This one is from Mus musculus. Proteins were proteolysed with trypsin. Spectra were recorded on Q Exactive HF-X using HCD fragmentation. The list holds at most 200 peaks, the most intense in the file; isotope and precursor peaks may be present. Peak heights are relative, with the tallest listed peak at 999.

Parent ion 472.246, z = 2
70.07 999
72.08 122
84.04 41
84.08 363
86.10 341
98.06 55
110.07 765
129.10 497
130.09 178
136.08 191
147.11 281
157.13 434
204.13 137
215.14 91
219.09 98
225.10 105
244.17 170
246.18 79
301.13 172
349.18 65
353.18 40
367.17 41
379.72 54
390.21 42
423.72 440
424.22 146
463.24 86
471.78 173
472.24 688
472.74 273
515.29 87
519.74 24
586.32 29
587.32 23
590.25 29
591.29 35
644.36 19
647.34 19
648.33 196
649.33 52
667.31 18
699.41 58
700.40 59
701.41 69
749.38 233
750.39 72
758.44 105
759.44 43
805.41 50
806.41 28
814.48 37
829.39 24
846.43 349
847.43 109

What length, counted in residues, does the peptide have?
Peptide length = 9 residues.

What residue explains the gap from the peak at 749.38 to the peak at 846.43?
Here the gap is 97.05, a match for proline (P) with its residue mass of 97.05.

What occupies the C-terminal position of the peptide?
R, that is, arginine.

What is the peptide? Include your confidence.
PPTGLESSR
Certainty: 98%

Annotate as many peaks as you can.
y3 +SSR 349.18, y6 +GLE 648.33, y7 +T 749.38, y8 +P 846.43, y8 2+ 423.72, b4 353.18, prec-H2O 2+ 463.24, imm(P) 70.07, imm(E-H2O) 84.04, imm(L/I) 86.10, y8 2+ isotope 424.22, y7 isotope 750.39, y8 isotope 847.43

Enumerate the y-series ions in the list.
y3, y6, y7 and y8.